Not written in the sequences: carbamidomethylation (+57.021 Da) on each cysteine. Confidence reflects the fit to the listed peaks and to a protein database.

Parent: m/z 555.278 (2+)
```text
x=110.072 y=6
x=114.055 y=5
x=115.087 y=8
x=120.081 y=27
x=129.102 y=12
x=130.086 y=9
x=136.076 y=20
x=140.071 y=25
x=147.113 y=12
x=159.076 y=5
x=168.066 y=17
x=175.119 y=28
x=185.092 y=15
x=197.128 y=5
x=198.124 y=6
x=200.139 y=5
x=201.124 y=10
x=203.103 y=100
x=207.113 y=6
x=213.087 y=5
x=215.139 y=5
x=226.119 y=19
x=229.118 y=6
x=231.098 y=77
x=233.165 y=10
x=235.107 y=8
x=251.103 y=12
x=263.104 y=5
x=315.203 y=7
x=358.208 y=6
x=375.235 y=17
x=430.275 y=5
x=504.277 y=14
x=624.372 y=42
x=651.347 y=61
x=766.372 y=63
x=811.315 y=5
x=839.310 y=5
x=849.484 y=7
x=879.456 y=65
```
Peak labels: 175.119 y1, 375.235 y3, 504.277 y4, 651.347 y5, 766.372 y6, 879.456 y7, 231.098 b2, 358.208 y3-NH3, 213.087 b2-H2O, 203.103 a2, 201.124 internal TV, 229.118 internal ID, 235.107 internal DF-CO, 263.104 internal DF, 120.081 Imm-F
Peptide call: TEIDFETVR
Chance of being right: 99%
Next best: n/a
Modifications: none
Share of listed intensity explained: 64%
Bond coverage: 6 of 8
From protein: phosphoinositide 5-phosphatase (LOC118273109, A0A2H1VXR7)
Location: 525-533
Taxon: Spodoptera frugiperda
Precursor neutral mass: 1108.541 Da

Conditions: Species listed for the study: Spodoptera frugiperda and Trichoplusia ni. Sample conditions: strain: Sf21; material: cells; extract: tryptic peptides, high pH reversed-phase prefractionated; method: MaxQuant Andromeda peak list, HCD FTMS. Proteins were cut into peptides with trypsin. Fragments with a clear isotope pattern were recalculated as singly charged ions.